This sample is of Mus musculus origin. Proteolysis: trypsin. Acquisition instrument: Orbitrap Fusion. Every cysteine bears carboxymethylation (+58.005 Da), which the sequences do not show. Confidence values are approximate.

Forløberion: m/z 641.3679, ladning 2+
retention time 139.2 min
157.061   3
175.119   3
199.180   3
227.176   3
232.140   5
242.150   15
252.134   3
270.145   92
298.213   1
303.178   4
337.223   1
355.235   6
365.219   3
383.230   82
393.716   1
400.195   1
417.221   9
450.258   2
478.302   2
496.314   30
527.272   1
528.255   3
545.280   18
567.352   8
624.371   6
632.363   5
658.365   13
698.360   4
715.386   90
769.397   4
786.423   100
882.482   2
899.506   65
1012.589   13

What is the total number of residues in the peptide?
12 residues in total.

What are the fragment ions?
175.119 -> y1 | 232.140 -> y2 | 303.178 -> y3 | 417.221 -> y4 | 545.280 -> y5 | 658.365 -> y6 | 715.386 -> y7 | 786.423 -> y8 | 393.716 -> y8^2 | 899.506 -> y9 | 450.258 -> y9^2 | 1012.589 -> y10 | 157.061 -> b1 | 270.145 -> b2 | 383.230 -> b3 | 496.314 -> b4 | 567.352 -> b5 | 624.371 -> b6 | 400.195 -> y4-NH3 | 528.255 -> y5-NH3 | 698.360 -> y7-NH3 | 769.397 -> y8-NH3 | 882.482 -> y9-NH3 | 252.134 -> b2-H2O | 365.219 -> b3-H2O | 478.302 -> b4-H2O | 242.150 -> a2 | 355.235 -> a3 | 632.363 -> p-H2O^2 | 199.180 -> int LL-CO | 227.176 -> int LL | 298.213 -> int LLA

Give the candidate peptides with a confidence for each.
1. [+27.9949]-QLLLAGLQNAGR: 90%

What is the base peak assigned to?
m/z: 786.423 | Ion: y8 | Description: the last 8 residues (AGLQNAGR), charge 1+

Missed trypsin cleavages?
No, none.

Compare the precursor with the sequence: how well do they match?
Computed m/z 641.3673, giving +0.9 ppm error.

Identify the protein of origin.
Gag-Pol polyprotein (gag-pro-pol, G4V4Z1), residues 333 to 344; the same sequence is also encoded elsewhere (other genes: 13).